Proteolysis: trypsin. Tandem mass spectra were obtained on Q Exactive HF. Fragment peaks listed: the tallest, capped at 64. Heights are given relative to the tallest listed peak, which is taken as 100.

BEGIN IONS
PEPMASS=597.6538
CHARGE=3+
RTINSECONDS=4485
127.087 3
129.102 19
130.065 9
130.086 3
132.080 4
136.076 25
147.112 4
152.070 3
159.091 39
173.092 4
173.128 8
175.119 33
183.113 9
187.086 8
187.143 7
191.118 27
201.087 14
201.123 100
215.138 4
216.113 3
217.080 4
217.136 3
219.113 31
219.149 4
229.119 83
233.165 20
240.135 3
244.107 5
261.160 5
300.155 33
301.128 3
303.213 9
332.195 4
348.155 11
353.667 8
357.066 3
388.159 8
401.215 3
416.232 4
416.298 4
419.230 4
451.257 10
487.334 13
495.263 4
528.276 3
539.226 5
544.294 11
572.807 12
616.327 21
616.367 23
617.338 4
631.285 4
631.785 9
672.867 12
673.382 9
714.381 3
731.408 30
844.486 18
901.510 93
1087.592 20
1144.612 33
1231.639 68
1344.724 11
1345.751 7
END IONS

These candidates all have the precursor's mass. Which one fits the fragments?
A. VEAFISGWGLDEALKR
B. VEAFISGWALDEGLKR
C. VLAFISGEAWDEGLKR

Choose A, VEAFISGWGLDEALKR. Matched fragment ions of the b and y series: 19 for A, 15 for B and 3 for C.

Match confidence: 99%
Peak assignments: 175.119 y1; 303.213 y2; 416.298 y3; 487.334 y4; 616.367 y5; 731.408 y6; 844.486 y7; 901.510 y8; 451.257 y8^2+; 1087.592 y9; 544.294 y9^2+; 1144.612 y10; 572.807 y10^2+; 1231.639 y11; 616.327 y11^2+; 1344.724 y12; 672.867 y12^2+; 229.119 b2; 300.155 b3; 714.381 y6-NH3; 201.123 a2; 173.092 internal EA-CO; 191.118 internal AF-CO; 201.087 internal EA; 216.113 internal GW-CO; 219.113 internal AF; 233.165 internal FI-CO; 244.107 internal GW; 261.160 internal FI; 301.128 internal GWG; 332.195 internal AFI; 348.155 internal EAF; 388.159 internal SGWG; 419.230 internal AFIS; 159.091 immonium W